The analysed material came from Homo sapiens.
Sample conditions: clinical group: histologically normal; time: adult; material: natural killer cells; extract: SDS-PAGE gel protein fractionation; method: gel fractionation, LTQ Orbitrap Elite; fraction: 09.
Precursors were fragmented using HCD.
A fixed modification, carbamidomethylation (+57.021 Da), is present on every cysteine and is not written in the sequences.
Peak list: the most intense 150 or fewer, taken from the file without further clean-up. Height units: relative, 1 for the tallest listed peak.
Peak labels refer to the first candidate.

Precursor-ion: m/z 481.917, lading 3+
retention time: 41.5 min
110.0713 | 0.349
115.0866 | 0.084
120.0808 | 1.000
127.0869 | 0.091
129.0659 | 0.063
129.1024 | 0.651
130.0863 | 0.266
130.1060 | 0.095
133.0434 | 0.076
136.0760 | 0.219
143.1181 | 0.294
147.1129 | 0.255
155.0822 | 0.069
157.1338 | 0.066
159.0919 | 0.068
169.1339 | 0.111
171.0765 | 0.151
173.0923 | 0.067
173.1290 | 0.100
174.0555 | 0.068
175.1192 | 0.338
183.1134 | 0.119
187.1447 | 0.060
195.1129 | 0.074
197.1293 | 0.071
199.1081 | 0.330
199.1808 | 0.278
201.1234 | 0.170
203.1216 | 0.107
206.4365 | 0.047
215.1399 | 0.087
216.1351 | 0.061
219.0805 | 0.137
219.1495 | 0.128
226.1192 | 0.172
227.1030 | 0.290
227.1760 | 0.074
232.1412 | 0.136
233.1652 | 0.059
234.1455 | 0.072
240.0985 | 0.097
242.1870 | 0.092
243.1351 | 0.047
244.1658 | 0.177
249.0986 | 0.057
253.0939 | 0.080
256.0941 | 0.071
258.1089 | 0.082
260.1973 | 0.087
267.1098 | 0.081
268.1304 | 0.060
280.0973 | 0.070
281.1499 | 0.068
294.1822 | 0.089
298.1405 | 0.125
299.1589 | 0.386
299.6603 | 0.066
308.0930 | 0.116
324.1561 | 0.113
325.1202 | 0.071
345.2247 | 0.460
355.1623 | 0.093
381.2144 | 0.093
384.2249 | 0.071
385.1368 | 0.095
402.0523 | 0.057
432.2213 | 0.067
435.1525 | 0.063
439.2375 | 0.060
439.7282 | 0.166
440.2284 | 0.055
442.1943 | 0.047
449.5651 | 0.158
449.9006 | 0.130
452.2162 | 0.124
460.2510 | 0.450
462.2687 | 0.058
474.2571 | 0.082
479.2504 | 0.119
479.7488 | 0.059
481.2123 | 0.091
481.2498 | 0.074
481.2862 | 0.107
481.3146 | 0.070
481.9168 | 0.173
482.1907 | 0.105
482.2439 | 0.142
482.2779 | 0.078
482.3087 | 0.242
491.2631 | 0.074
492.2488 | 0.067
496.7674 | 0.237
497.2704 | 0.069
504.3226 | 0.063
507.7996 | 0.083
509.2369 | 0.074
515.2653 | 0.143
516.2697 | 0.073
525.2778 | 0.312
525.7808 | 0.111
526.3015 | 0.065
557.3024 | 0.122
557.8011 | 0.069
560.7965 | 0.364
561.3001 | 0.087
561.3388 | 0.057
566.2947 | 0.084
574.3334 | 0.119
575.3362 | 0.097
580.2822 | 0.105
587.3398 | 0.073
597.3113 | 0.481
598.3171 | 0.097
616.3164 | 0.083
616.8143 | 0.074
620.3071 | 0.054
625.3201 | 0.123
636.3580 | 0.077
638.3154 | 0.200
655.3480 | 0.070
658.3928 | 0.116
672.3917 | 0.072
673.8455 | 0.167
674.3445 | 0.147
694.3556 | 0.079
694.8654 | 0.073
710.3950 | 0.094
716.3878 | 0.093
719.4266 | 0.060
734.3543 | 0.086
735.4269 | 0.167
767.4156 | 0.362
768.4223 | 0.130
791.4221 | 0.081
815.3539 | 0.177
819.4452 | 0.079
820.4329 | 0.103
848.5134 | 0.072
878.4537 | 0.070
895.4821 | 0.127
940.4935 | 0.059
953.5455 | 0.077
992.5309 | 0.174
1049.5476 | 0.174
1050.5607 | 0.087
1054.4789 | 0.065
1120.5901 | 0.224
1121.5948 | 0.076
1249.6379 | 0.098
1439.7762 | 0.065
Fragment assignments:
ion	m/z
y1 +R	175.1192
y2 +G	232.1412
y3 +L	345.2247
y4 +D	460.2510
y5 +H	597.3113
y5(2+)	299.1589
y6 +L	710.3950
y7 +G	767.4156
y8 +Q	895.4821
y9 +P	992.5309
y9(2+)	496.7674
y10 +G	1049.5476
y10(2+)	525.2778
y11 +A	1120.5901
y11(2+)	560.7965
y12 +E	1249.6379
y12(2+)	625.3201
y13(2+) +P	673.8455
y13(3+)	449.5651
b2 +PP	195.1129
b3 +E	324.1561
b5 +AG	452.2162
b8 +PQG	734.3543
y5-NH3	580.2822
y8-NH3	878.4537
y8-H2O(2+)	439.2375
y8-NH3(2+)	439.7282
y12-H2O(2+)	616.3164
precursor(3+)	481.9168
AGP internal	226.1192
EAG-H2O internal	240.0985
EAG internal	258.1089
PEA internal	298.1405
PEAG internal	355.1623
immonium H	110.0713
y5(2+)+i	299.6603
y8-NH3(2+)+i	440.2284
y13(3+)+i	449.9006
y9(2+)+i	497.2704
y10(2+)+i	525.7808
y11(2+)+i	561.3001
y5+i	598.3171
y12-H2O(2+)+i	616.8143
y13(2+)+i	674.3445
y7+i	768.4223
y11+i	1121.5948
Hits:
  PPEAGPQGLHDLGR: 99%
Calculated mass: 1442.7266 Da
Neutral mass: 1442.729 Da